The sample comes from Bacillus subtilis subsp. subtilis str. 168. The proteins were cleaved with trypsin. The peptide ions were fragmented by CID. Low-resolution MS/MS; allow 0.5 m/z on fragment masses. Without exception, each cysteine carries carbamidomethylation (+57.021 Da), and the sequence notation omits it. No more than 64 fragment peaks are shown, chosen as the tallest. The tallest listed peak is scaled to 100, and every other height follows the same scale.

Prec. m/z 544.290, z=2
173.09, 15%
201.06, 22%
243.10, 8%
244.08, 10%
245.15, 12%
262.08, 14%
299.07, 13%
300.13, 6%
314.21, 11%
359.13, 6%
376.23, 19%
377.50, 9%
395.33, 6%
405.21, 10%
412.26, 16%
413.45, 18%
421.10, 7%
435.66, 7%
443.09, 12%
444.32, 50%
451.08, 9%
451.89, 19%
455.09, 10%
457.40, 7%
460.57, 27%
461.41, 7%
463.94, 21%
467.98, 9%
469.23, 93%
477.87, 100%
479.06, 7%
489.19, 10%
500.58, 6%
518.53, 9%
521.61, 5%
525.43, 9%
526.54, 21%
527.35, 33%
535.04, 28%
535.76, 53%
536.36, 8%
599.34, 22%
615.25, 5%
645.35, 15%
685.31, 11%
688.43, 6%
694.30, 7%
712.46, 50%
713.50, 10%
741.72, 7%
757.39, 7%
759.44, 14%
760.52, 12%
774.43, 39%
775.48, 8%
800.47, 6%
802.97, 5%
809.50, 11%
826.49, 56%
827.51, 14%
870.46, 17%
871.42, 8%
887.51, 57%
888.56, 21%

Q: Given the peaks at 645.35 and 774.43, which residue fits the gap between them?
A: The difference is 129.08, which corresponds to glutamate (E), residue mass 129.04.

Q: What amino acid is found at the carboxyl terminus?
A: Aspartate [D].

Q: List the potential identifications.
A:
1. SLLERLNQD (0.99)

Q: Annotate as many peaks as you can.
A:
477.87,b8++
887.51,y7+
826.49,b7+
535.76,prec-H2O++
444.32,y7++
712.46,b6+
774.43,y6+
599.34,b5+
201.06,b2+
888.56,y7+ isotope
376.23,y3+
870.46,y7-NH3+
173.09,a2+
645.35,y5+
827.51,b7+ isotope
262.08,y2+
245.15,y2-NH3+
809.50,b7-NH3+
314.21,b3+
244.08,y2-H2O+
713.50,b6+ isotope
489.19,y4+
775.48,y6+ isotope
871.42,y7-NH3+ isotope
694.30,b6-H2O+
757.39,y6-NH3+
359.13,y3-NH3+

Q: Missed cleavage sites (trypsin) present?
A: Cleavage was missed after R5, for a total of 1.

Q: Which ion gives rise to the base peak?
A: You are looking at b8++ at m/z 477.87, which corresponds to the first 8 residues (SLLERLNQ), charge 2+.

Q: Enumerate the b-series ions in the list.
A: b2, b3, b5, b6, b7 and b8.